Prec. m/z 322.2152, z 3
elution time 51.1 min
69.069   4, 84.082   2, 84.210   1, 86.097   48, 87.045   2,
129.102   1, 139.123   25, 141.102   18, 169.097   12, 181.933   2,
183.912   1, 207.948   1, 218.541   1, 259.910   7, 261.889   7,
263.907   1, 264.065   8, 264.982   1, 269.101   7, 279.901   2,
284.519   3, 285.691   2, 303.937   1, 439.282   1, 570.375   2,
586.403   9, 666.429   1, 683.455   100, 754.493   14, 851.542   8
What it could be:
#1 IPAPGKRIL [almost certain, 99%]
Formula: C45H81N13O10 | Calculated monoisotopic mass: 963.6229 Da | Precursor mass error: +0.9 ppm | Cleavages seen: 4 of 8 | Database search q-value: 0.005 | Protein match: DNA/RNA-binding protein KIN17 (KIN, O60870) | Protein positions: 336-344 | Precursor neutral mass: 963.624 Da
Assignments: y5+ at 586.403, y6+ at 683.455, y7+ at 754.493, y8+ at 851.542, y8+++ at 284.519, y6-NH3+ at 666.429, PA-CO internal at 141.102, PA internal at 169.097, K-NH3 immonium at 84.082, L/I immonium at 86.097

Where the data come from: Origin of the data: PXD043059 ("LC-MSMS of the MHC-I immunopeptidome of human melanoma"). Material from Homo sapiens was analysed. Recorded for this sample: extract: MHC class I immunoprecipitated peptides. Peptides analyzed as is, no protease digest. Analysis was carried out on orbitrap.